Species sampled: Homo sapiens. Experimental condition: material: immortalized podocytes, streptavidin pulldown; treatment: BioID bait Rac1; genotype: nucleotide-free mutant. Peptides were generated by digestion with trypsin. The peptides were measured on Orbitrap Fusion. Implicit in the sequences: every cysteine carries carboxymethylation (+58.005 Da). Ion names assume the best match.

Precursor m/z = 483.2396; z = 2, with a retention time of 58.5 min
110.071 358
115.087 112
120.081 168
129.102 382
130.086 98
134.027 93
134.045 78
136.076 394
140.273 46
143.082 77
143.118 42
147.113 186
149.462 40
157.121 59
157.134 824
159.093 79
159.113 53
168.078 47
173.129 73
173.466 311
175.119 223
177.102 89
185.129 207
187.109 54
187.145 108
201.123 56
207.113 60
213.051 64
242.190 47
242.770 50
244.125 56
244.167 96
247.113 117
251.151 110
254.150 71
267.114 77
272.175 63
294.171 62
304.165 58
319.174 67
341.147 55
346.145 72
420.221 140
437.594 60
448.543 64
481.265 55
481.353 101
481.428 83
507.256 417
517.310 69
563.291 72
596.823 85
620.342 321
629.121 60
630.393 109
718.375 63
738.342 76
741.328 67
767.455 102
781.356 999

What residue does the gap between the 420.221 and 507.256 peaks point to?
Difference 87.035, in line with serine (S) (residue mass 87.032).

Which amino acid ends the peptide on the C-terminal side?
Arginine (R).

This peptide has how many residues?
The peptide has 9 residues.

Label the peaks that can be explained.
[(175.119, "y1 +R"), (319.174, "y3 +GS"), (420.221, "y4 +T"), (507.256, "y5 +S"), (620.342, "y6 +L"), (781.356, "y7 +C"), (185.129, "b2 +AI"), (346.145, "b3 +C"), (157.134, "a2")]

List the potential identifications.
AICLSTGSR
Estimated probability: 99%